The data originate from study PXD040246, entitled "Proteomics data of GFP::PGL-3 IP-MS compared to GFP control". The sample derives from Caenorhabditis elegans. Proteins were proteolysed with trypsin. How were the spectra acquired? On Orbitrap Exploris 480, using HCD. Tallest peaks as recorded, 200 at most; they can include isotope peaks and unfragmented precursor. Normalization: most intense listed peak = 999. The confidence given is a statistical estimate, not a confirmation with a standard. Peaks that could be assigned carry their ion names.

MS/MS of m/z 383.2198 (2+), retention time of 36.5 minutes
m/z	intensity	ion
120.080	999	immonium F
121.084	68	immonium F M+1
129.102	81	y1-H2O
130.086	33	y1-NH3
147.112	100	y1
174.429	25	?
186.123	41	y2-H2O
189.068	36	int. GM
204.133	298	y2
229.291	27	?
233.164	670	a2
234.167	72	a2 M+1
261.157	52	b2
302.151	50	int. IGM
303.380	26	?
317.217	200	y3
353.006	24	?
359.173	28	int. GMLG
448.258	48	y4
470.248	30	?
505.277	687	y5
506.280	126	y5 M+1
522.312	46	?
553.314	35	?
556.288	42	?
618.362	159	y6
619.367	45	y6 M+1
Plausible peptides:
* FIGMLGK	0.99
Precursor error: -0.6 ppm
Backbone bonds with an ion: 6 of 6
Protein match: Glycolipid transfer protein domain-containing protein (tag-296, A0A3P6NP42)
Taxon: Caenorhabditis elegans
Order taken from the database: none